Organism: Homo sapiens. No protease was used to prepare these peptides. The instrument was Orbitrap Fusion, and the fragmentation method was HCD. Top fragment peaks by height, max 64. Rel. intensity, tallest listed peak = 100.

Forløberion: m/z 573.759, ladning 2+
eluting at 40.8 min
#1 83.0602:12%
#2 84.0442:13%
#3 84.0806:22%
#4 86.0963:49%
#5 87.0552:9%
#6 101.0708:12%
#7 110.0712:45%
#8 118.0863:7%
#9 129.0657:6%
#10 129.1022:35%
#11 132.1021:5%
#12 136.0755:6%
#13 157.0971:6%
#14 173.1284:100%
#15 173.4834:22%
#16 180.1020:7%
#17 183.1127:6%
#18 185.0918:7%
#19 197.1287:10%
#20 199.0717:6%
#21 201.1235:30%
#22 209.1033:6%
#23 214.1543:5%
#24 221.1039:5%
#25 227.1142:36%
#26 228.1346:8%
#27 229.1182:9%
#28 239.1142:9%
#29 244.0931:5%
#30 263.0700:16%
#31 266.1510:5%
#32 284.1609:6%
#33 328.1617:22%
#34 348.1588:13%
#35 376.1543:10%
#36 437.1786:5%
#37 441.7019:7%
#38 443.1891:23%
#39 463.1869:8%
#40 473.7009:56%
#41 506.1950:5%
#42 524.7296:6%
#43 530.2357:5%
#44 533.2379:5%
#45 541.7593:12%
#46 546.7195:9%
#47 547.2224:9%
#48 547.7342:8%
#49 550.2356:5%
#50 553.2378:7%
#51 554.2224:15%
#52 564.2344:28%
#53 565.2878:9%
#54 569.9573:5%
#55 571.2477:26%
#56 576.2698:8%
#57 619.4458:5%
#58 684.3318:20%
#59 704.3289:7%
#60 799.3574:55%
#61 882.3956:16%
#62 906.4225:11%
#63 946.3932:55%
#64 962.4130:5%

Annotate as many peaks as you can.
84.0442 [Q-NH3 immonium]; 86.0963 [L/I immonium]; 101.0708 [Q immonium]; 110.0712 [H immonium]; 173.1284 [a2]; 183.1127 [b2-H2O]; 201.1235 [b2]; 209.1033 [y2-H2O]; 221.1039 [TH-H2O internal]; 227.1142 [y2]; 229.1182 [DL internal]; 239.1142 [TH internal]; 244.0931 [QD internal]; 263.0700 [M[Oxidation]D internal]; 284.1609 [b3-CH4SO]; 328.1617 [y3]; 348.1588 [b3]; 376.1543 [LM[Oxidation]D internal]; 441.7019 [y8-CH4SO++]; 443.1891 [y4]; 463.1869 [b4]; 473.7009 [y8++]; 541.7593 [parent-CH4SO++]; 553.2378 [y5-H2O]; 554.2224 [y5-NH3]; 571.2477 [y5]; 576.2698 [b5]; 684.3318 [y6]; 704.3289 [b6]; 799.3574 [y7]; 882.3956 [y8-CH4SO]; 946.3932 [y8]

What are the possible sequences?
- SLM[Oxidation]DLQDTHA [high, 99%]

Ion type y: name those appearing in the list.
y2, y3, y4, y5, y6, y7 and y8.

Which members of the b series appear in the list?
b2, b3, b4, b5 and b6.

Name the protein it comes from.
Ras GTPase-activating protein nGAP (RASAL2, Q9UJF2), residues 708 to 717.